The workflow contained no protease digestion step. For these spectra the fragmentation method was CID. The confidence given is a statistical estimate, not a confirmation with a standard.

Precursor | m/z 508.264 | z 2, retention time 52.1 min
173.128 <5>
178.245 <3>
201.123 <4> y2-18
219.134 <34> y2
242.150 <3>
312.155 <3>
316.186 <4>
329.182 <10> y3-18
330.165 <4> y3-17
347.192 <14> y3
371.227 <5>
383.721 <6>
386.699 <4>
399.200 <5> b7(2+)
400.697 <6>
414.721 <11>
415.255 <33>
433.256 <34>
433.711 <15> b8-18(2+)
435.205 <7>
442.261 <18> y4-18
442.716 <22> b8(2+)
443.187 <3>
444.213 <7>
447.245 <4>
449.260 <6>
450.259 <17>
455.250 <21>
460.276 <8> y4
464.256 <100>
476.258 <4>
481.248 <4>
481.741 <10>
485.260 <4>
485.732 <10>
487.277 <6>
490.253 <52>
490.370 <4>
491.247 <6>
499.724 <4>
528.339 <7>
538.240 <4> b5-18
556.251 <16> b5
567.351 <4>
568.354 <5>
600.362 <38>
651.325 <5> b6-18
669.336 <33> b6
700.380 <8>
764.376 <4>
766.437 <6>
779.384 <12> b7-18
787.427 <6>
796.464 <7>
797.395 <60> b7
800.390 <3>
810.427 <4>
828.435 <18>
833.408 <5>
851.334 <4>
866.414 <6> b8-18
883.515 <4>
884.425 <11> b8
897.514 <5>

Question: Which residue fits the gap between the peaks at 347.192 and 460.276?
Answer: Gap 113.084: leucine or isoleucine (L/I), residue mass 113.084.

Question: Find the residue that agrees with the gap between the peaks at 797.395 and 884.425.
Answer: Gap: 87.030 | Match: serine (S) | Residue mass: 87.032

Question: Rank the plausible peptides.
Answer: {"EHFAALQSL": "99%"}
Probably co-isolated: HHLVIPSVL, charge 2, m/z 507.81; its peaks: y4 415.255, b4 487.277, y5 528.339, b5 600.362, b8 883.515